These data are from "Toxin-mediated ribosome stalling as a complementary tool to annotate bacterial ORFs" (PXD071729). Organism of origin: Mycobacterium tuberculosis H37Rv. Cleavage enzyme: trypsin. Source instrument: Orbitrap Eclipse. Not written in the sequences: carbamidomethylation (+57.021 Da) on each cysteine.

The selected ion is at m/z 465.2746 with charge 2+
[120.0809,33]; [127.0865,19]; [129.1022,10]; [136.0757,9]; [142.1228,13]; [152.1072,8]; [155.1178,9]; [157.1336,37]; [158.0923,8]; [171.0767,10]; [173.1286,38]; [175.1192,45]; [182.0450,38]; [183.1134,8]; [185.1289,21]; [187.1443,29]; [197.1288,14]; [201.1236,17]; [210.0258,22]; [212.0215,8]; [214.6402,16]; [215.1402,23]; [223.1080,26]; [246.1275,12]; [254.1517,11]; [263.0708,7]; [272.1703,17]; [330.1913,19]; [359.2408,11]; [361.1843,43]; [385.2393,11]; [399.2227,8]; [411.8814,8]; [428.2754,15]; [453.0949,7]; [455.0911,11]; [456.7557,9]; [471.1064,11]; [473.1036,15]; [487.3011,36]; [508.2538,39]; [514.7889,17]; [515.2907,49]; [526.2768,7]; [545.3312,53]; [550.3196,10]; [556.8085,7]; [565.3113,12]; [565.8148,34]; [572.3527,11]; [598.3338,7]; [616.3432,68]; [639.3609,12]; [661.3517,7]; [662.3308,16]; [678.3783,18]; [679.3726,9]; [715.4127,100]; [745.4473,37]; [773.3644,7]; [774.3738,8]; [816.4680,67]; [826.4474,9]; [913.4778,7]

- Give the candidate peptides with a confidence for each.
  LTVEQAIR
Match confidence: 99%
Other possibilities: none close

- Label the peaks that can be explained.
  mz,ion
175.1192,y1
359.2408,y3
487.3011,y4
616.3432,y5
715.4127,y6
816.4680,y7
215.1402,b2
158.0923,y1-NH3
598.3338,y5-H2O
197.1288,b2-H2O
187.1443,a2

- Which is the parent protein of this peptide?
  Conserved protein (Rv0552, O06418), residues 467 to 474.

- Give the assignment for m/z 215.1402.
  For m/z 215.1402, the assignment is b2: the first 2 residues (LT), charge 1+.

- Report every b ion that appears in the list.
  b2.

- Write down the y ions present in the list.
  y1, y3, y4, y5, y6 and y7.